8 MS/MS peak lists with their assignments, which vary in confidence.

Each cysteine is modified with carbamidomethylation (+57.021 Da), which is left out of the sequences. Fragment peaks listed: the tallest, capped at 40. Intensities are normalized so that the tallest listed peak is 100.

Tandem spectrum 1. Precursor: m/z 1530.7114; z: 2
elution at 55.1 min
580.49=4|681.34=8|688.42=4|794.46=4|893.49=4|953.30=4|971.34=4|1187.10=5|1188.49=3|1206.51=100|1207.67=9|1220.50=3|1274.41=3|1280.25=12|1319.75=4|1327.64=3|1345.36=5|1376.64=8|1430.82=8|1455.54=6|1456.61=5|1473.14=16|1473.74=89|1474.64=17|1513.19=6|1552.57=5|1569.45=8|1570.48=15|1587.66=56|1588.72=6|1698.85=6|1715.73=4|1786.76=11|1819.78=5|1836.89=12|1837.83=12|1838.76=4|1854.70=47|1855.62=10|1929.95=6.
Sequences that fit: unassigned

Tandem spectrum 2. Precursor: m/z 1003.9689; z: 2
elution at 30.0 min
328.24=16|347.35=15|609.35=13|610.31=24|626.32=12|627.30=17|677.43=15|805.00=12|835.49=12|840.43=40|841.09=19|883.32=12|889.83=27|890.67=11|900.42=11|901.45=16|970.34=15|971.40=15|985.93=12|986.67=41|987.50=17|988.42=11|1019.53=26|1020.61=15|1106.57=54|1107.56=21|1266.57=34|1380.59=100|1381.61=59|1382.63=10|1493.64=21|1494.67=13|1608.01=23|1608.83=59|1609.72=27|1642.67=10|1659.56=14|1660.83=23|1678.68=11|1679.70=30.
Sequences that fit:
1) NNVANIN[Deamidated]CSPSGTCGITVK, 0.50
2) NNVAN[Deamidated]INCSPSGTCGITVK, 0.40
Marked peaks for the leading candidate:
328.24=16 b3|347.35=15 y3|609.35=13 b6-NH3|610.31=24 ?|626.32=12 b6|627.30=17 ?|677.43=15 y6|805.00=12 y15++|835.49=12 y8|840.43=40 y16++|841.09=19 ?|883.32=12 b8-H2O|889.83=27 ?|890.67=11 ?|900.42=11 ?|901.45=16 b8|970.34=15 b9-H2O|971.40=15 b9-NH3|985.93=12 ?|986.67=41 ?|987.50=17 ?|988.42=11 ?|1019.53=26 y10|1020.61=15 y10 M+1|1106.57=54 y11|1107.56=21 y11 M+1|1266.57=34 y12|1380.59=100 ?|1381.61=59 ?|1382.63=10 ?|1493.64=21 ?|1494.67=13 ?|1608.01=23 ?|1608.83=59 y15|1609.72=27 y15 M+1|1642.67=10 b16-H2O|1659.56=14 ?|1660.83=23 b16|1678.68=11 ?|1679.70=30 y16.

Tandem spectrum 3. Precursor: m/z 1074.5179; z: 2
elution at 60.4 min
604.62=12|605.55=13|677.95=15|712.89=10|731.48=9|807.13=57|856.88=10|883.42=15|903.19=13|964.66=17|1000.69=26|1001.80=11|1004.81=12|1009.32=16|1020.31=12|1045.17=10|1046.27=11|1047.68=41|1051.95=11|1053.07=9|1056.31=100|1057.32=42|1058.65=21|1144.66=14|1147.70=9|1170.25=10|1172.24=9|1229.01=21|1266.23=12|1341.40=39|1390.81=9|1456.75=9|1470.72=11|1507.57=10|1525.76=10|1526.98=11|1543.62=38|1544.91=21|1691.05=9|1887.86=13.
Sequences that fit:
1) ITQ[Deamidated]NFPGEINLIENACNSL, 0.45
2) ITQN[Deamidated]FPGEINLIENACNSL, 0.35
3) anything else, 0.20
Marked peaks for the leading candidate:
604.62=12 ?|605.55=13 ?|677.95=15 y6|712.89=10 ?|731.48=9 ?|807.13=57 y7|856.88=10 ?|883.42=15 ?|903.19=13 y8-NH3|964.66=17 ?|1000.69=26 ?|1001.80=11 ?|1004.81=12 ?|1009.32=16 ?|1020.31=12 ?|1045.17=10 ?|1046.27=11 ?|1047.68=41 ?|1051.95=11 ?|1053.07=9 ?|1056.31=100 ?|1057.32=42 ?|1058.65=21 ?|1144.66=14 ?|1147.70=9 ?|1170.25=10 ?|1172.24=9 ?|1229.01=21 ?|1266.23=12 ?|1341.40=39 b12|1390.81=9 ?|1456.75=9 ?|1470.72=11 b13|1507.57=10 ?|1525.76=10 ?|1526.98=11 ?|1543.62=38 y14|1544.91=21 ?|1691.05=9 ?|1887.86=13 ?.

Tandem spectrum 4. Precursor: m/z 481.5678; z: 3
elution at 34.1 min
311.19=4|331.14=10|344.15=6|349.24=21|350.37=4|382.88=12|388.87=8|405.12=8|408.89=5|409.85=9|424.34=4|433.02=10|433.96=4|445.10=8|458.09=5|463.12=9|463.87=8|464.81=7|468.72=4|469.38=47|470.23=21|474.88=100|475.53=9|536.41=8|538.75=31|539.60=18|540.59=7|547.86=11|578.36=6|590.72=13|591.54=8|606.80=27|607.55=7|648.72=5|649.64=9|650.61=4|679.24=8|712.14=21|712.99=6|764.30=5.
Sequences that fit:
1) VIHADLDTNDW[Oxidation]K, 0.90
Modifications: oxidation on W11; Theoretical neutral mass: 1441.6838 Da; Explained intensity: 12%
Marked peaks:
311.19=4 ?|331.14=10 ?|344.15=6 ?|349.24=21 y2|350.37=4 ?|382.88=12 b7++|388.87=8 ?|405.12=8 ?|408.89=5 ?|409.85=9 ?|424.34=4 ?|433.02=10 ?|433.96=4 ?|445.10=8 ?|458.09=5 ?|463.12=9 ?|463.87=8 ?|464.81=7 ?|468.72=4 ?|469.38=47 ?|470.23=21 ?|474.88=100 ?|475.53=9 ?|536.41=8 b5|538.75=31 ?|539.60=18 ?|540.59=7 ?|547.86=11 ?|578.36=6 y4|590.72=13 ?|591.54=8 ?|606.80=27 ?|607.55=7 ?|648.72=5 ?|649.64=9 ?|650.61=4 ?|679.24=8 y5|712.14=21 ?|712.99=6 ?|764.30=5 b7.

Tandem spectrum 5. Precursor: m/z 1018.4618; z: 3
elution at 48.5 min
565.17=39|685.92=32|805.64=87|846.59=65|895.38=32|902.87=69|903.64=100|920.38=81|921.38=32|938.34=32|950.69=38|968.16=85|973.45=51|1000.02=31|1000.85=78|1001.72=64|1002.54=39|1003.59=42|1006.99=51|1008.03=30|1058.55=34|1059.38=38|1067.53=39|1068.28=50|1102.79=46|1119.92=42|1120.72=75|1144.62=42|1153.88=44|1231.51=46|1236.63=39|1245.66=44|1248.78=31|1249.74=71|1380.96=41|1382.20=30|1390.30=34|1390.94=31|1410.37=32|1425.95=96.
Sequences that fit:
1) AHLNEPEFYMQCGNIEVTN[Deamidated]GGSDTLAGK, 0.85
2) anything else, 0.15
Modifications: deamidation on N19; Theoretical neutral mass: 3052.3543 Da; Explained intensity: 33%; Protein: lytic cellulose monooxygenase (C4-dehydrogenating) (HYQ45_006245, A0A8I2ZQH3); Position in protein: 189-216
Marked peaks:
565.17=39 ?|685.92=32 ?|805.64=87 y9|846.59=65 b14++|895.38=32 ?|902.87=69 ?|903.64=100 ?|920.38=81 y10|921.38=32 y10 M+1|938.34=32 ?|950.69=38 ?|968.16=85 ?|973.45=51 ?|1000.02=31 ?|1000.85=78 ?|1001.72=64 ?|1002.54=39 ?|1003.59=42 ?|1006.99=51 ?|1008.03=30 ?|1058.55=34 y20++|1059.38=38 ?|1067.53=39 b18++|1068.28=50 ?|1102.79=46 ?|1119.92=42 ?|1120.72=75 y12|1144.62=42 ?|1153.88=44 b20++|1231.51=46 ?|1236.63=39 ?|1245.66=44 ?|1248.78=31 ?|1249.74=71 y13|1380.96=41 ?|1382.20=30 ?|1390.30=34 b25++|1390.94=31 ?|1410.37=32 ?|1425.95=96 b26++.

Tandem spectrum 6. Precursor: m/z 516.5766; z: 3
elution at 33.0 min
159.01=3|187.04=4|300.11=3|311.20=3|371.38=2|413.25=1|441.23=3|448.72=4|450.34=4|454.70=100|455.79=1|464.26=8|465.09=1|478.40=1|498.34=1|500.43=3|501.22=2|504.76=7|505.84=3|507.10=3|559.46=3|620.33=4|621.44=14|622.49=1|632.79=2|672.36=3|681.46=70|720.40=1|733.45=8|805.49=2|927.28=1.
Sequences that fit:
1) DAPM[Oxidation]FHIVTN[Deamidated]GNSK, 0.75
2) DAPM[Oxidation]FHIVTNGN[Deamidated]SK, 0.10
3) anything else, 0.15
Marked peaks for the leading candidate:
159.01=3 a2|187.04=4 b2|300.11=3 ?|311.20=3 y6++|371.38=2 ?|413.25=1 ?|441.23=3 ?|448.72=4 ?|450.34=4 ?|454.70=100 y12+++|455.79=1 ?|464.26=8 b8++|465.09=1 ?|478.40=1 ?|498.34=1 ?|500.43=3 ?|501.22=2 ?|504.76=7 ?|505.84=3 ?|507.10=3 ?|559.46=3 y10++|620.33=4 ?|621.44=14 y6|622.49=1 y6 M+1|632.79=2 ?|672.36=3 y12-H2O++|681.46=70 y12++|720.40=1 y7|733.45=8 ?|805.49=2 ?|927.28=1 ?.

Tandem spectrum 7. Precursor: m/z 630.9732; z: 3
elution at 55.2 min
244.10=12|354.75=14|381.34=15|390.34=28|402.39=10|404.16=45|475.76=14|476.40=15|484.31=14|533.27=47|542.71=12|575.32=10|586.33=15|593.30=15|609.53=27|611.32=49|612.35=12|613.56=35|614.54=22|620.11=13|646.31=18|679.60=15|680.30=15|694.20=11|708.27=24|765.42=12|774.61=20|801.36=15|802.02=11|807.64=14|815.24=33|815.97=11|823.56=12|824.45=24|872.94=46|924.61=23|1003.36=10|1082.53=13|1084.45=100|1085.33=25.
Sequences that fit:
1) QGPLTNPVCDYLGWE[Methyl]K, 0.90
Modifications: methylation on E15; Theoretical neutral mass: 1889.8982 Da; Explained intensity: 56%
Marked peaks:
244.10=12 ?|354.75=14 ?|381.34=15 ?|390.34=28 ?|402.39=10 ?|404.16=45 b8++|475.76=14 ?|476.40=15 y3|484.31=14 b9++|533.27=47 y4|542.71=12 y8++|575.32=10 ?|586.33=15 ?|593.30=15 b6-H2O|609.53=27 ?|611.32=49 b6|612.35=12 b6 M+1|613.56=35 ?|614.54=22 ?|620.11=13 ?|646.31=18 y5|679.60=15 ?|680.30=15 b12++ or a7|694.20=11 ?|708.27=24 b7 or b13++|765.42=12 ?|774.61=20 ?|801.36=15 b14++|802.02=11 ?|807.64=14 ?|815.24=33 ?|815.97=11 ?|823.56=12 ?|824.45=24 ?|872.94=46 b15++|924.61=23 y7|1003.36=10 ?|1082.53=13 b10|1084.45=100 y8|1085.33=25 y8 M+1.

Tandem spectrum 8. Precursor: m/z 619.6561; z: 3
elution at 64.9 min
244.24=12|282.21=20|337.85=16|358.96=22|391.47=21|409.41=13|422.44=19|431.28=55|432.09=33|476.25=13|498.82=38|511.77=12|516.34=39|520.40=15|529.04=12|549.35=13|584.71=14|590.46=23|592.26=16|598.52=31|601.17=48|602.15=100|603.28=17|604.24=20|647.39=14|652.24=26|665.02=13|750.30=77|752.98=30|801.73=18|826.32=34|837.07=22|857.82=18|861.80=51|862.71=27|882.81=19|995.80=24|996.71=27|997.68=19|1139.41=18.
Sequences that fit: no confident match

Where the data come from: Biological source: Verticillium longisporum. The protease here was trypsin. The peptide ions were fragmented by CID; the mass spectrometer was LTQ Orbitrap Velos. Fragment masses are of low resolution, good to about 0.5 m/z.